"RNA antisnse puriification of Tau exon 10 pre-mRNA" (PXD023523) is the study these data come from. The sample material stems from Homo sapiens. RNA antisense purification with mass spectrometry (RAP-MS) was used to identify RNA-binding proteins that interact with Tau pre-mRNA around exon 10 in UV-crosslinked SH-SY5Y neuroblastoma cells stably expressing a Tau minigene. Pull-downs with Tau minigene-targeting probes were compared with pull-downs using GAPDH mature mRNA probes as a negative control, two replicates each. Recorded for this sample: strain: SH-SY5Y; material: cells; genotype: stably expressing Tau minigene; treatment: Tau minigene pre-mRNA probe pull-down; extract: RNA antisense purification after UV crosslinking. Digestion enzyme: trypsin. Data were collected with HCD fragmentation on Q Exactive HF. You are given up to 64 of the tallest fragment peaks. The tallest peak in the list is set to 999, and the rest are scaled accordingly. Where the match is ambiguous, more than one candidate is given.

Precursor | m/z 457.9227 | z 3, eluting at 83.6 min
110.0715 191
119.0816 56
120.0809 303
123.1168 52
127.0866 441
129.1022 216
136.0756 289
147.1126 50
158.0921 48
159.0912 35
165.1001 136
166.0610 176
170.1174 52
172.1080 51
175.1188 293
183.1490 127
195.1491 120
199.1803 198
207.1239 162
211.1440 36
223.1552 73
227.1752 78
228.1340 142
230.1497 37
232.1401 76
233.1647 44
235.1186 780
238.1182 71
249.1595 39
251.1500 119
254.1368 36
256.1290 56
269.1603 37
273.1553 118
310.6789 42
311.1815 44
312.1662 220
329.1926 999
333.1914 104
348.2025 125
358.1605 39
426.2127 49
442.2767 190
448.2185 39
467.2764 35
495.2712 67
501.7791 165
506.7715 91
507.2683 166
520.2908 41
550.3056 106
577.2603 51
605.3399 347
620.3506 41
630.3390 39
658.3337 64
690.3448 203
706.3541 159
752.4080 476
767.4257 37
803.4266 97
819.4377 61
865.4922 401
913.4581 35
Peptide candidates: {"TK[+43.0058]PHLFYIPGR": "65%", "[+43.0058]-TKPHLFYIPGR": "20%"}
Localization is not certain.
Protein: Pinin (PNN, Q9H307) | Residues: 237-247 | Neutral mass: 1370.746 Da
Fragment ions under the best match:
- y1, 175.1188
- y2, 232.1401
- y3, 329.1926
- y3++, 165.1001
- y4, 442.2767
- y5, 605.3399
- y6, 752.4080
- y7, 865.4922
- y8++, 501.7791
- y9++, 550.3056
- b2, 273.1553
- b4, 507.2683
- b4++, 254.1368
- b5, 620.3506
- b5++, 310.6789
- b6, 767.4257
- y1-NH3, 158.0921
- y3-H2O, 311.1815
- y3-NH3, 312.1662
- b2-NH3, 256.1290
- b7-NH3, 913.4581
- internal IP-CO, 183.1490
- internal PH-CO, 207.1239
- internal IP, 211.1440
- internal HL-CO, 223.1552
- internal PH, 235.1186
- internal HL, 251.1500
- internal K[+43.0058]P, 269.1603
- internal PHL, 348.2025
- internal PHLF, 495.2712
- internal PHLFY, 658.3337
- imm H, 110.0715
- imm F, 120.0809
- imm Y, 136.0756